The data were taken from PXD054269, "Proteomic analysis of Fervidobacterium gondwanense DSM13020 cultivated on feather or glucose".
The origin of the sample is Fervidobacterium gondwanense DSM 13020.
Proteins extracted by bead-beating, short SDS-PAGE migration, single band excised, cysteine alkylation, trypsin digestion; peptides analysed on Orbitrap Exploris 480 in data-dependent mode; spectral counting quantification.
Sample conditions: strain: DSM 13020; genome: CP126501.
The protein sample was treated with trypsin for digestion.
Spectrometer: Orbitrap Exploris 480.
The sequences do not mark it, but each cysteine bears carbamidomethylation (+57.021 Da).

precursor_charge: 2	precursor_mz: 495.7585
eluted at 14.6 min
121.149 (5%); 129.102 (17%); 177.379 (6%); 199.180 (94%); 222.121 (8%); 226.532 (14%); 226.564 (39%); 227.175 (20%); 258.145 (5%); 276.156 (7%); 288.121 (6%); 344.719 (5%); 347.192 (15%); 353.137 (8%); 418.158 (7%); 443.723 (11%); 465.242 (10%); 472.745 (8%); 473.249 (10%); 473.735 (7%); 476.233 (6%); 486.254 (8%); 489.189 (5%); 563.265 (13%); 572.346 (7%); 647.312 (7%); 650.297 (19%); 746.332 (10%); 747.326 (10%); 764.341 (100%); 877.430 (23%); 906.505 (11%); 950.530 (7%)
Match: IINSSEAEK (high)
Modifications: none
Molecular formula: C41H71N11O17
Monoisotopic mass: 989.5029 Da
Explained intensity: 67%
Backbone bonds with an ion: 7 of 8
From protein: Monosaccharide ABC transporter substrate-binding protein, CUT2 family (SAMN02745226_00333, A0A1M7RY77)
Position in protein: 185-193
Species: Fervidobacterium gondwanense
Matched peaks:
ion	m/z
y1-H2O	129.102
a2	199.180
b2	227.175
y2-H2O	258.145
y2	276.156
int SEA	288.121
y3	347.192
int NSSE	418.158
y4	476.233
y5	563.265
y6	650.297
y7-H2O	746.332
y7-NH3	747.326
y7	764.341
y8	877.430